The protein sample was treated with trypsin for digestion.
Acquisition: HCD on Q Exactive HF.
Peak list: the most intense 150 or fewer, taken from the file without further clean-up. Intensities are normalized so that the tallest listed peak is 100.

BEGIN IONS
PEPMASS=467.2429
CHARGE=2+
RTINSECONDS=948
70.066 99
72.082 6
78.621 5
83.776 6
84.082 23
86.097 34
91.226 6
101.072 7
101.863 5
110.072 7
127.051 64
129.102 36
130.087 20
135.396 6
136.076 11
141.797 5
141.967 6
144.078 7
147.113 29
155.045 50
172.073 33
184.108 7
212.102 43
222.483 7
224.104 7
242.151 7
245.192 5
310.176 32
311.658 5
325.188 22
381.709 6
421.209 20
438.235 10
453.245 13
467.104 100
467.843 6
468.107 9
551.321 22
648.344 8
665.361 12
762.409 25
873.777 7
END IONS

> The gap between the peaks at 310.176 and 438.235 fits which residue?
The difference is 128.059, which corresponds to glutamine (Q), residue mass 128.059.

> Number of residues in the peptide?
8 amino acid residues.

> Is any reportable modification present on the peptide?
No modification to report.

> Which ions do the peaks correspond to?
* 147.11 = y1
* 310.18 = y2
* 438.24 = y3
* 551.32 = y4
* 665.36 = y5
* 762.41 = y6
* 381.71 = y6^2
* 172.07 = b2
* 129.10 = y1-H2O
* 130.09 = y1-NH3
* 421.21 = y3-NH3
* 648.34 = y5-NH3
* 155.05 = b2-NH3
* 144.08 = a2
* 184.11 = NP-CO internal
* 212.10 = NP internal
* 242.15 = LQ internal
* 325.19 = PNL internal
* 453.25 = PNLQ internal
* 70.07 = imm. P
* 84.08 = imm. K-NH3
* 86.10 = imm. L/I
* 101.07 = imm. Q
* 136.08 = imm. Y

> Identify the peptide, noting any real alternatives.
* GNPNLQYK (confidence 0.99)

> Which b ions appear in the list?
b2.

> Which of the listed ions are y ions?
y1, y2, y3, y4, y5 and y6.

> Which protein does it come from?
catechol O-methyltransferase (SMACR_03043, A0A8S8ZNT0), residues 229 to 236.

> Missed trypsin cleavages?
No site was missed.